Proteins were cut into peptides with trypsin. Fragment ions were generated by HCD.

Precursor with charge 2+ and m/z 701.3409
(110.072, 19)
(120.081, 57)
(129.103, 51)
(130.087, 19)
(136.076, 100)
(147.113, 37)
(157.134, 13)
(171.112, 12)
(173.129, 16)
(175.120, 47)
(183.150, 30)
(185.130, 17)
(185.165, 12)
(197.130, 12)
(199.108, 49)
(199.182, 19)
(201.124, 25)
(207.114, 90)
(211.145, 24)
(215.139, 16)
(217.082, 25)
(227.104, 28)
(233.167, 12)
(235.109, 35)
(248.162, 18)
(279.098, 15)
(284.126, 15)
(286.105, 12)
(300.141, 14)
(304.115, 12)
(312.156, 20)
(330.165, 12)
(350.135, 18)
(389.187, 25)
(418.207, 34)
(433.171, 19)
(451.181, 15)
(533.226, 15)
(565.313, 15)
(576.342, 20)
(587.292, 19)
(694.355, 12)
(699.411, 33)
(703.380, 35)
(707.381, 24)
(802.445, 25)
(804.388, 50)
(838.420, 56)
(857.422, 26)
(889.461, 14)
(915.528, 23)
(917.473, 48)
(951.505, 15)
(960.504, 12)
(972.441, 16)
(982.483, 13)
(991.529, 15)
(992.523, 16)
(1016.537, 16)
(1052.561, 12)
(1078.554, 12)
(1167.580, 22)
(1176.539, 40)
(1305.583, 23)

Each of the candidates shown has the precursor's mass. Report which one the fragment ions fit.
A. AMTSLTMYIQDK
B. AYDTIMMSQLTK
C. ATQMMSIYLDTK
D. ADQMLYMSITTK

AYDTIMMSQLTK, choice B.

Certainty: almost certain, 99%
Marked peaks: 129.103 [y1-H2O], 130.087 [y1-NH3], 136.076 [immonium Y], 147.113 [y1], 207.114 [a2], 235.109 [b2], 248.162 [y2], 312.156 [int. DTI-H2O], 330.165 [int. DTI], 350.135 [b3], 433.171 [b4-H2O], 451.181 [b4], 576.342 [y5], 707.381 [y6], 838.420 [y7], 951.505 [y8], 1052.561 [y9], 1167.580 [y10]